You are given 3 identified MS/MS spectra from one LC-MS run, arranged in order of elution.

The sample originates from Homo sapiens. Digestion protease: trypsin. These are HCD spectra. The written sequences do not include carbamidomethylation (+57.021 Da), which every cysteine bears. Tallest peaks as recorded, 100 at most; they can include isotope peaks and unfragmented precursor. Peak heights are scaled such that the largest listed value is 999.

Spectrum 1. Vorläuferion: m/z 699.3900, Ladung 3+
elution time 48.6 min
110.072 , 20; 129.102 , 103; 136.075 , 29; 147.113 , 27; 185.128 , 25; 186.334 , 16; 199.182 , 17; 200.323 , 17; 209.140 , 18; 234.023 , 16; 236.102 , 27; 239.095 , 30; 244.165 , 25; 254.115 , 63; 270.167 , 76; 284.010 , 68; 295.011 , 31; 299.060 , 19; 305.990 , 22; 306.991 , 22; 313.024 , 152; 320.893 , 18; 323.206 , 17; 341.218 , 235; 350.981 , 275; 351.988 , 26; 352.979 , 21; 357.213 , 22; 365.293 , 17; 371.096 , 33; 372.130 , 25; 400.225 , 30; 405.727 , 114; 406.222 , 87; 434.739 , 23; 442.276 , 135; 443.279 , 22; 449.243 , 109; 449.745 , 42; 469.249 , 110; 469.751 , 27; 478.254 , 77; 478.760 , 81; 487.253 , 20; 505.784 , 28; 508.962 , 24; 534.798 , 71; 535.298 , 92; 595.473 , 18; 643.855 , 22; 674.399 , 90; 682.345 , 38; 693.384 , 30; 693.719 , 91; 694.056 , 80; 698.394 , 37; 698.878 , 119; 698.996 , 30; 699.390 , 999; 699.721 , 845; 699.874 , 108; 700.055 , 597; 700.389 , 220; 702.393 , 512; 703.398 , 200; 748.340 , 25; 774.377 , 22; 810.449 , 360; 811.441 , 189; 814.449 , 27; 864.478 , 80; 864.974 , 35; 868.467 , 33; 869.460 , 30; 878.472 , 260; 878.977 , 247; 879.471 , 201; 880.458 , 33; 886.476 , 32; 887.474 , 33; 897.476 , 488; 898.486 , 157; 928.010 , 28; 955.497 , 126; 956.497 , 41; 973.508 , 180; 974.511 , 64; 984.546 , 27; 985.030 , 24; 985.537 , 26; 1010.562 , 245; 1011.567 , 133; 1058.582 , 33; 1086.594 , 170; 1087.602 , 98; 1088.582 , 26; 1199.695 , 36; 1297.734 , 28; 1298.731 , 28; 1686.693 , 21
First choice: RVSVPYPSSLLSPSREPPK - 99%
Ion assignments: 147.11 (y1); 244.17 (y2); 341.22 (y3); 810.45 (y7); 405.73 (y7^2+); 897.48 (y8); 449.24 (y8^2+); 1010.56 (y9); 505.78 (y9^2+); 442.28 (b4); 270.17 (b5^2+); 702.39 (b6); 400.23 (b7^2+); 886.48 (b8); 973.51 (b9); 487.25 (b9^2+); 1086.59 (b10); 643.86 (b12^2+); 878.47 (b16^2+); 129.10 (y1-H2O); 323.21 (y3-H2O); 880.46 (y8-NH3); 868.47 (b8-H2O); 434.74 (b8-H2O^2+); 955.50 (b9-H2O); 478.25 (b9-H2O^2+); 534.80 (b10-H2O^2+); 674.40 (a6); 693.38 (parent-H2O^3+); 699.39 (parent^3+); 136.08 (imm Y); 443.28 (b4 iso1); 449.75 (y8^2+ iso1); 478.76 (b9-H2O^2+ iso1); 535.30 (b10-H2O^2+ iso1); 699.72 (parent^3+ iso1); 700.06 (parent^3+ iso2); 700.39 (parent^3+ iso3); 703.40 (b6 iso1); 878.98 (b16^2+ iso1); 879.47 (b16^2+ iso2); 887.47 (b8 iso1); 898.49 (y8 iso1); 956.50 (b9-H2O iso1); 974.51 (b9 iso1); 1011.57 (y9 iso1); 1087.60 (b10 iso1)

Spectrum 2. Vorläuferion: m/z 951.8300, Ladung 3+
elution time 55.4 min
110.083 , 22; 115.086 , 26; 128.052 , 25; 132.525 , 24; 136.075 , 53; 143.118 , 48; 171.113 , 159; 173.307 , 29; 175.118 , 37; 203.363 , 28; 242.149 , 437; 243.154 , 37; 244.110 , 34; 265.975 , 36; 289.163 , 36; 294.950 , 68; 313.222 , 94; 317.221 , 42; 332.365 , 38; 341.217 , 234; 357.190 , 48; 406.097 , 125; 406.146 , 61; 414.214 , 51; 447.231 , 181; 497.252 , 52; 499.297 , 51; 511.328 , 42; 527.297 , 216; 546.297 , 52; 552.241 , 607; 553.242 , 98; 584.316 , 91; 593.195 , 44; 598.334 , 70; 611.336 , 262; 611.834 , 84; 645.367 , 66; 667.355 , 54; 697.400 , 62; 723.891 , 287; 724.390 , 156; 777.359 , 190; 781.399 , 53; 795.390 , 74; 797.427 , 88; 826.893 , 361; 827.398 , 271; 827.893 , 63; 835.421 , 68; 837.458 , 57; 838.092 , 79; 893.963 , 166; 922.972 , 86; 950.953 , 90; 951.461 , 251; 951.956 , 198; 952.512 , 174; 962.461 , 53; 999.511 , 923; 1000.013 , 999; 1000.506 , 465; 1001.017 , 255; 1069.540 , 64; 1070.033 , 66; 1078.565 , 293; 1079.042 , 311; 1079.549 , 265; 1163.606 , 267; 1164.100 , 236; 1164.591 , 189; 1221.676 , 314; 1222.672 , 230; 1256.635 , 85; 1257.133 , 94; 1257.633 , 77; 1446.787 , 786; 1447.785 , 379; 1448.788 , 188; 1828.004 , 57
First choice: AVAVWGIGTPGGPQDPQPGLTAHVVSAGGR via the M+1 peak - 90%
Ion assignments: 175.12 (y1); 289.16 (y3); 447.23 (y5); 546.30 (y6); 645.37 (y7); 1221.68 (y13); 611.34 (y13^2+); 1446.79 (y15); 723.89 (y15^2+); 781.40 (y16^2+); 893.96 (y18^2+); 999.51 (y21^2+); 1256.64 (y26^2+); 171.11 (b2); 242.15 (b3); 341.22 (b4); 527.30 (b5); 584.32 (b6); 697.40 (b7); 1163.61 (b13); 1069.54 (y23-H2O^2+); 837.46 (b9-H2O); 143.12 (a2); 313.22 (a4); 357.19 (internal AVW); 414.21 (internal AVWG); 552.24 (internal PGGPQD); 243.15 (b3 iso1); 553.24 (internal PGGPQD iso1); 611.83 (y13^2+ iso1); 724.39 (y15^2+ iso1); 1000.01 (y21^2+ iso1); 1000.51 (y21^2+ iso2); 1001.02 (y21^2+ iso3); 1070.03 (y23-H2O^2+ iso1); 1222.67 (y13 iso1); 1257.13 (y26^2+ iso1); 1257.63 (y26^2+ iso2); 1447.79 (y15 iso1); 1448.79 (y15 iso2)

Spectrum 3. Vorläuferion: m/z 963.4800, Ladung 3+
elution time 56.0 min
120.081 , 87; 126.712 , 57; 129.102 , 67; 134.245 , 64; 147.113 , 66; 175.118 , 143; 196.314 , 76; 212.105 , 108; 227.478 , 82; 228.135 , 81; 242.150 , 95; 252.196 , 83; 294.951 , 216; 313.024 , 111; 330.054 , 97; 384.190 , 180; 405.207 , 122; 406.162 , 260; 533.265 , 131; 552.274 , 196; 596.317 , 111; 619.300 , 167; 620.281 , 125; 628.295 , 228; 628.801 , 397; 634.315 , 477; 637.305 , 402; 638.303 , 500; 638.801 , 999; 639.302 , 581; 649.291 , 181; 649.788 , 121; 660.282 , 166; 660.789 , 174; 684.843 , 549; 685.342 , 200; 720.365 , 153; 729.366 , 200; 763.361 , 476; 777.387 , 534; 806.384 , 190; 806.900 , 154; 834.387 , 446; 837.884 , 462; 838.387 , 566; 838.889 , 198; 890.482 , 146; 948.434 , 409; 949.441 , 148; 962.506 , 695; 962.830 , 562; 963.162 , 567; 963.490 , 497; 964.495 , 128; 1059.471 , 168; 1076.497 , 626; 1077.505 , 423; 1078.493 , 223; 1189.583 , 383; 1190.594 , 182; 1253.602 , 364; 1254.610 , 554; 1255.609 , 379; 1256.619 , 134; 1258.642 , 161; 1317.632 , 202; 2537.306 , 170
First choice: NPATSVTSQGTQTLALQLQNAETQTER via the M+1 peak - 85% or other - 15%
Ion assignments: 175.12 (y1); 405.21 (y3); 533.27 (y4); 634.32 (y5); 763.36 (y6); 834.39 (y7); 948.43 (y8); 1076.50 (y9); 1189.58 (y10); 1317.63 (y11); 212.11 (b2); 384.19 (b4); 1059.47 (y9-NH3); 552.27 (b6-H2O); 949.44 (y8 iso1); 1077.51 (y9 iso1); 1190.59 (y10 iso1)